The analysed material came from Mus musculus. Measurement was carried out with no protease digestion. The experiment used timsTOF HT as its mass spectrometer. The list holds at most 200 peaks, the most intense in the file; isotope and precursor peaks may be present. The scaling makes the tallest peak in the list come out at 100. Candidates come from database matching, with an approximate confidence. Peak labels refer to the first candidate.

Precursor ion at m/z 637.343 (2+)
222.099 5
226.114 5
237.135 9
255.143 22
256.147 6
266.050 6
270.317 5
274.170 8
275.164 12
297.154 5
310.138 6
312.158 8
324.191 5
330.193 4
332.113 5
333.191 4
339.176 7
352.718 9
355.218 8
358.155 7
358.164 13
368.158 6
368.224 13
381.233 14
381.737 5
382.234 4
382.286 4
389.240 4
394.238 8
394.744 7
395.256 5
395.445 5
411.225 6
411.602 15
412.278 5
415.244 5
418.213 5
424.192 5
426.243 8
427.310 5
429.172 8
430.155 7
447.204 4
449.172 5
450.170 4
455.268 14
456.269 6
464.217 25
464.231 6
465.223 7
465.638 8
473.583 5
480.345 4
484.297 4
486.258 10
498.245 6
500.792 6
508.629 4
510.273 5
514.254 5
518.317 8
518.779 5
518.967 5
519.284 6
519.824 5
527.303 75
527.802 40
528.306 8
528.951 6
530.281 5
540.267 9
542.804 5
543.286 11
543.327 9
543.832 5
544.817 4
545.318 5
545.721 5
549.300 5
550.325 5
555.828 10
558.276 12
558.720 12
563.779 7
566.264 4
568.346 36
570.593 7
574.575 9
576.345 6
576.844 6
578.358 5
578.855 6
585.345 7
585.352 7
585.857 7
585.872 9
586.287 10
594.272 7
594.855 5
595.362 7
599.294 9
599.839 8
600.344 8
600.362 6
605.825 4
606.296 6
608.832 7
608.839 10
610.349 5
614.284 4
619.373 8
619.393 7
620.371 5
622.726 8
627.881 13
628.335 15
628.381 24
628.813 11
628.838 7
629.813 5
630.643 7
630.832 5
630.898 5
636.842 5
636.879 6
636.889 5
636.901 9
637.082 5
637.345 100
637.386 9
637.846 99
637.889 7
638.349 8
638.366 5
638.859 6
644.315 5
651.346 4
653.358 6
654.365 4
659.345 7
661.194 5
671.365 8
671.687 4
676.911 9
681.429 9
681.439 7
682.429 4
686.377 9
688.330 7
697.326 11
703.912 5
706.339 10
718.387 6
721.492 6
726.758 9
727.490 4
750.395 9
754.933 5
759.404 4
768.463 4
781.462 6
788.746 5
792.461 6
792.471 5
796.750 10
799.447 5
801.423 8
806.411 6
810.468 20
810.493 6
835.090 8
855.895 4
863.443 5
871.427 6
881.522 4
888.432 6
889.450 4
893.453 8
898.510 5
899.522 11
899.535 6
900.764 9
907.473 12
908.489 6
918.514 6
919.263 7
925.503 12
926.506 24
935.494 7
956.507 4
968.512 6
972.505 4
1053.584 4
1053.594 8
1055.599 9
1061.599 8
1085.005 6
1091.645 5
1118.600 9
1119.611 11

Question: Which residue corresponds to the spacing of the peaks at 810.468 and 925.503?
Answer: The gap comes to 115.035. The residue that fits is aspartate (D), residue mass 115.027.

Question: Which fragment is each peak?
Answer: y2 = 255.143; y3 = 368.224; y4 = 455.268; y5 = 568.346; y6 = 681.429; y7 = 810.468; y8 = 925.503; y9 = 1053.594; y9²⁺ = 527.303; y10²⁺ = 608.832; b4 = 464.217; b6 = 706.339; b9²⁺ = 510.273; b10 = 1118.600; y2-H2O = 237.135; y5-H2O = 550.325; y7-H2O = 792.461; y8-H2O = 907.473; y9-NH3²⁺ = 518.779; b6-H2O = 688.330; b7-H2O = 801.423; b8-H2O = 888.432; prec-H2O²⁺ = 628.335; prec²⁺ = 637.345; int(KDEI) = 486.258; y2+i = 256.147; y4+i = 456.269; b4+i = 465.223; y9-NH3²⁺+i = 519.284; y9²⁺+i = 527.802; y9²⁺+2i = 528.306; prec-H2O²⁺+i = 628.838; prec²⁺+i = 637.846; prec²⁺+2i = 638.349; y6+i = 682.429; b10+i = 1119.611

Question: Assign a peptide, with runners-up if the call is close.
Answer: GYKDEILSLVH [near certain, 99%]

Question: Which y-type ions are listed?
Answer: y2, y3, y4, y5, y6, y7, y8, y9 and y10.

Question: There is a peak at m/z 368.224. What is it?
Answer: The ion at m/z 368.224 is y3, corresponding to the last 3 residues (LVH), charge 1+.